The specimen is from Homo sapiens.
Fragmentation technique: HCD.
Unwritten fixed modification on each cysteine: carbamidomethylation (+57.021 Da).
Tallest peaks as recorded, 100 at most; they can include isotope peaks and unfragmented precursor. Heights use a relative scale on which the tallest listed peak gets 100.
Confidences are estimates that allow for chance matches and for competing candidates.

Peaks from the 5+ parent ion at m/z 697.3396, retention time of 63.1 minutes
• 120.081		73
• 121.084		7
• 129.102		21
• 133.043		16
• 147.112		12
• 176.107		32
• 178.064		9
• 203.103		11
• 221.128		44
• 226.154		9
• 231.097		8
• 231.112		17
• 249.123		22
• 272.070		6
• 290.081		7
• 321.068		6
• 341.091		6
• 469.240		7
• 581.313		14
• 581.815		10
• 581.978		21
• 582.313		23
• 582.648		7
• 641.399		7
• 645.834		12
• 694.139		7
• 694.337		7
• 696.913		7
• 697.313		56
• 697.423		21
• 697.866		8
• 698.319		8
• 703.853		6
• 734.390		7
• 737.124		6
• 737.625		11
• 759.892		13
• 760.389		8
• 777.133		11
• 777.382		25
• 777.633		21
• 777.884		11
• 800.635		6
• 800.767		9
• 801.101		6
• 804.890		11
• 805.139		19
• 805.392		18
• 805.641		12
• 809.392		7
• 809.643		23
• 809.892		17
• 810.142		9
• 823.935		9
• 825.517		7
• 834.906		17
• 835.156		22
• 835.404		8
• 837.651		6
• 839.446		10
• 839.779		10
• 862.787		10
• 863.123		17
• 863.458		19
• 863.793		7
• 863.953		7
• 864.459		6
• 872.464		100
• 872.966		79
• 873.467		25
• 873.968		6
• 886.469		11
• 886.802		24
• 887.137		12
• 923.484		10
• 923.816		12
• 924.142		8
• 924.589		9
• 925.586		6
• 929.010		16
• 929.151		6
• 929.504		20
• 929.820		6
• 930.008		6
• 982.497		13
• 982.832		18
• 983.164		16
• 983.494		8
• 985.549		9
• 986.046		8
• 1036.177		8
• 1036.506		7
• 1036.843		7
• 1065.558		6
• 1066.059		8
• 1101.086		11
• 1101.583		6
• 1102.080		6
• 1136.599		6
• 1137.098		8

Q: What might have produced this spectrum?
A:
  FTECCQAADKAACLLPKLDELRDEGKASSAK [99%]

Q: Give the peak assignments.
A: y1 at 147.11, y11^2 at 581.31, y12^2 at 645.83, y14^2 at 759.89, y15^2 at 823.94, y16^2 at 872.46, y16^3 at 581.98, y17^2 at 929.01, y18^2 at 985.55, y19^2 at 1065.56, y20^2 at 1101.09, y20^3 at 734.39, y21^2 at 1136.60, y22^3 at 800.77, y24^3 at 862.79, y25^3 at 886.47, y26^3 at 929.15, y27^3 at 982.50, b2 at 249.12, y1-18 at 129.10, y13-18^2 at 694.34, b2-18 at 231.11, a2 at 221.13, TE-28 internal at 203.10, PK internal at 226.15, TE internal at 231.10, EC-18 internal at 272.07, EC internal at 290.08, CC internal at 321.07, Imm-F at 120.08, Imm-C(cam) at 133.04, Imm-F+i at 121.08, y11^2+i at 581.82, y16^3+i at 582.31, y16^3+2i at 582.65, y14^2+i at 760.39, y22^3+i at 801.10, y24^3+i at 863.12, y24^3+2i at 863.46, y24^3+3i at 863.79, y16^2+i at 872.97, y16^2+2i at 873.47, y16^2+3i at 873.97, y25^3+i at 886.80, y25^3+2i at 887.14, y17^2+i at 929.50, y17^2+2i at 930.01, y27^3+i at 982.83, y27^3+2i at 983.16, y27^3+3i at 983.49, y18^2+i at 986.05, y19^2+i at 1066.06, y20^2+i at 1101.58, y20^2+2i at 1102.08, y21^2+i at 1137.10